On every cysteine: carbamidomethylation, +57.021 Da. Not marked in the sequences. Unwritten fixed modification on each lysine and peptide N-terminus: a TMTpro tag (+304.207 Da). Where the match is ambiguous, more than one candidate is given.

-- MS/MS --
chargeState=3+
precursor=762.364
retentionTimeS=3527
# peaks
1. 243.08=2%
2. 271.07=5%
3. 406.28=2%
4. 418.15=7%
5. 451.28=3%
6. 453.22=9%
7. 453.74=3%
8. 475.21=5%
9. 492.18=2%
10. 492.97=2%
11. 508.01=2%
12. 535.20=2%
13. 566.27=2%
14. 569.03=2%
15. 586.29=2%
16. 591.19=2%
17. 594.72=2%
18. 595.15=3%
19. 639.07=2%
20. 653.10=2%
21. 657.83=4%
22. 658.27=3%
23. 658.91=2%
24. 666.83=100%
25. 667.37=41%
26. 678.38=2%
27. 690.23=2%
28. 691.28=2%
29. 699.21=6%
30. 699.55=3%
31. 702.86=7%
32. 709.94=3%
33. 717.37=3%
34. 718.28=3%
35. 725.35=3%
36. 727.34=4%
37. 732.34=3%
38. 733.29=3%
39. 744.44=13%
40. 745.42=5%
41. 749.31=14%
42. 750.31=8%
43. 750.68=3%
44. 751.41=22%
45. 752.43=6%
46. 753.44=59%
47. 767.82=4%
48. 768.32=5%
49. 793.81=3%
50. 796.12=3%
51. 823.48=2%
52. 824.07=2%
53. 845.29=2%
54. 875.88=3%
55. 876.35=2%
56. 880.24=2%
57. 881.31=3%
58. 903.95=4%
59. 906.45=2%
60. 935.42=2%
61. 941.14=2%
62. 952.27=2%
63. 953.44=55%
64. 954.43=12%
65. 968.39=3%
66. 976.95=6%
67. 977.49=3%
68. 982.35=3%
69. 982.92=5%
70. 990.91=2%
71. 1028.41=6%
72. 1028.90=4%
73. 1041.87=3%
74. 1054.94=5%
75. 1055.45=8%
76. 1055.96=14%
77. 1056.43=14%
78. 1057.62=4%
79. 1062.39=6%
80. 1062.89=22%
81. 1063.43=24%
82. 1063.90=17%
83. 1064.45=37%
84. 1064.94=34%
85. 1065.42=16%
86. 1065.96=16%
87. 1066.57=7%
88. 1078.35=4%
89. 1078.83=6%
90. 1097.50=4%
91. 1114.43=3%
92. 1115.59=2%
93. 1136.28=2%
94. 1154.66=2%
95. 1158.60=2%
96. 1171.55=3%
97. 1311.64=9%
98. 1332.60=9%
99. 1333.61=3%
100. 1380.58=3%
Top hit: TETDSDGSGPERPGSWFR
How sure: 99%
Modified residues: only the fixed ones; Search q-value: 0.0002; Protein's organism: Streptomyces formicae
Fragment ions: y6 = 749.31, y7++ = 453.22, y12 = 1332.60, y12++ = 666.83, y14++ = 767.82, y16++ = 875.88, b4 = 751.41, b6 = 953.44, b8 = 1097.50, b11 = 1380.58, b17++ = 1056.43, y6-NH3 = 732.34, b6-H2O = 935.42, y6 M+1 = 750.31, b4 M+1 = 752.43, b6 M+1 = 954.43, y12 M+1 = 1333.61

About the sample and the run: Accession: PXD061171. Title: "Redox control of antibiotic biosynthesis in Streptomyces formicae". The biological source of the sample is Streptomyces formicae. Sample conditions: material: whole-cell biomass; medium: SFM agar; time: 5 days growth. Digestion protease: trypsin. Data were collected with CID fragmentation on Orbitrap Eclipse. Low-resolution MS/MS; allow 0.5 m/z on fragment masses.